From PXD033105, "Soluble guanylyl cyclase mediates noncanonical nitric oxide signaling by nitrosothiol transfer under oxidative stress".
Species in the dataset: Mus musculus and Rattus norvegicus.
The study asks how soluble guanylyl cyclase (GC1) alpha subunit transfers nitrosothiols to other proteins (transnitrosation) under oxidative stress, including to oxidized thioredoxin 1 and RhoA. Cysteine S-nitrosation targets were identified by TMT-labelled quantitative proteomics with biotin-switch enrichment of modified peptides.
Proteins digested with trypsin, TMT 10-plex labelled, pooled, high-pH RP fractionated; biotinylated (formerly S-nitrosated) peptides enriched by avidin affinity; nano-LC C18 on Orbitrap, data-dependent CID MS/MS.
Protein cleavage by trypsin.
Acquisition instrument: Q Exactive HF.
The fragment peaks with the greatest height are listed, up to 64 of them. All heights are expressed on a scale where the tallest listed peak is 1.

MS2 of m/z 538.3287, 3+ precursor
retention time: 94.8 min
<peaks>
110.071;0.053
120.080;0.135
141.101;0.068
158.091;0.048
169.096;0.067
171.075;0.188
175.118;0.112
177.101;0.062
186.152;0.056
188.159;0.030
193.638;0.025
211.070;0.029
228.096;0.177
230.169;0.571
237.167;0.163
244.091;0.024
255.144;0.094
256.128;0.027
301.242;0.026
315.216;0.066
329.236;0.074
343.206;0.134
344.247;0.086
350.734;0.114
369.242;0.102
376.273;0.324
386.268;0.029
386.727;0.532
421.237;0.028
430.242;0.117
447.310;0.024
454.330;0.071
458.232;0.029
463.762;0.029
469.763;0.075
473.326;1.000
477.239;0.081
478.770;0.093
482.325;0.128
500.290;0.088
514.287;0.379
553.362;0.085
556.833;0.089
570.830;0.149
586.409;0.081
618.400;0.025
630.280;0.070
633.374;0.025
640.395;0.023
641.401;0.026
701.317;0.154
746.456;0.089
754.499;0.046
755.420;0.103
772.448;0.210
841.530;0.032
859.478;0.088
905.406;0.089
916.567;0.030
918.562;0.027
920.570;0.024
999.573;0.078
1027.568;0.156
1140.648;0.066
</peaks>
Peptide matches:
  [TMT6plex]-RLASDSPALPK[TMT6plex] (high)
Chemical formula: C66[13C]8H127N17[15N]2O20
Calculated mass: 1611.9714 Da
Protein match: 26S proteasome non-ATPase regulatory subunit 9 (Psmd9, Q9WTV5)
Organism: Rattus norvegicus
Order taken from the database: L2-D5
Fragment annotation:
- 141.101: internal PA-28
- 169.096: internal PA
- 193.638: b_1^2
- 230.169: cleaved tag
- 237.167: y_2^2
- 256.128: internal SPA
- 369.242: y_5-17^2
- 376.273: y_1
- 386.268: b_1
- 386.727: b_5^2
- 421.237: b_6-18^2
- 430.242: b_6^2
- 469.763: b_7-18^2
- 473.326: y_2
- 478.770: b_7^2
- 482.325: b_2-17
- 514.287: b_8^2
- 553.362: b_3-17
- 570.830: b_9^2
- 586.409: y_3
- 640.395: b_4-17
- 754.499: y_5
- 755.420: b_5-17
- 772.448: b_5
- 841.530: y_6
- 859.478: b_6
- 999.573: a_8
- 1027.568: b_8
- 1140.648: b_9